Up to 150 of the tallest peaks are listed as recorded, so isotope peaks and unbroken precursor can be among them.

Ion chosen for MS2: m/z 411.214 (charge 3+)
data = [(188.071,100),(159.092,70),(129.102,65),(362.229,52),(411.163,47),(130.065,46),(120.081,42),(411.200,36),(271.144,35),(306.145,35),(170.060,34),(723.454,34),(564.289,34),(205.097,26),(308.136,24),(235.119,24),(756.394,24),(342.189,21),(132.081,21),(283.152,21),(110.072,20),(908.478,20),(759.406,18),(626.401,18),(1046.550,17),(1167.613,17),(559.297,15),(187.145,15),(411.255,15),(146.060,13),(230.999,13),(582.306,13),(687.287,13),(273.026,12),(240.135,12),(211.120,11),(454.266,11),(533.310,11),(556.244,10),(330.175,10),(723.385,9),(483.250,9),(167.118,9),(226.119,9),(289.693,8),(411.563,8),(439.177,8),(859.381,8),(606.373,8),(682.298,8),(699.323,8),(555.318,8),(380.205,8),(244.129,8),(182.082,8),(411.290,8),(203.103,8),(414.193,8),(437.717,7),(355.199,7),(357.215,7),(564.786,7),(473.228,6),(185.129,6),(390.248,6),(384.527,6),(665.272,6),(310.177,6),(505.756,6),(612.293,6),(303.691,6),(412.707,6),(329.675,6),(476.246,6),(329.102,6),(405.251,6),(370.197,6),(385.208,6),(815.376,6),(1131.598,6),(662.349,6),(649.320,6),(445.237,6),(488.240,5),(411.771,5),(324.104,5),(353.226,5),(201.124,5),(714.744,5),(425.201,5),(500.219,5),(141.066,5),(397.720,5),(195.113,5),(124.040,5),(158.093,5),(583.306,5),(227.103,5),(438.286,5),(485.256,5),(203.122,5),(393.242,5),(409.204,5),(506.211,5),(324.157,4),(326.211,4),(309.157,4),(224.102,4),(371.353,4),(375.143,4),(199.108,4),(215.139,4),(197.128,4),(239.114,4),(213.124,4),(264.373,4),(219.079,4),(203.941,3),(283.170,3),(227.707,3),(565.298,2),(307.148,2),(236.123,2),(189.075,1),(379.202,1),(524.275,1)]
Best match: NARMPEKVTW
Chance of being right: 0.99
PTMs: none; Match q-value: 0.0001; From protein: Large ribosomal subunit protein eL19 (RPL19, P84098); Protein positions: 86-95; Neutral mass: 1230.620 Da; Order not fixed by the main ion series: K7-V8
Fragment annotation: a2 at 158.09, imm. W at 159.09, y1 at 205.10, y2 at 306.15, y2 isotope at 307.15, b3 at 342.19, int. PEK at 355.20, int. EKV at 357.22, y6++ at 380.21, a4 at 445.24, int. PEKV at 454.27, b4 at 473.23, b9-NH3++ at 505.76, y4 at 533.31, int. PEKVT at 555.32, y9++ at 559.30, y5 at 662.35, b6-NH3 at 682.30, b6 at 699.32, y6 at 759.41, b8-H2O at 908.48, y8 at 1046.55
Probably mixed in: WTEKMMDKY, charge 3, m/z 411.19; its peaks: y1 at 182.08, y2 at 310.18, y3 at 425.20, y4 at 556.24, y5 at 687.29, y6 at 815.38

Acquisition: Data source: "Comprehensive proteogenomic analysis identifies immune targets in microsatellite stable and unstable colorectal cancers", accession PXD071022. The sample derives from Homo sapiens. These are peptides measured without any protease digest. Spectra from Orbitrap Ascend.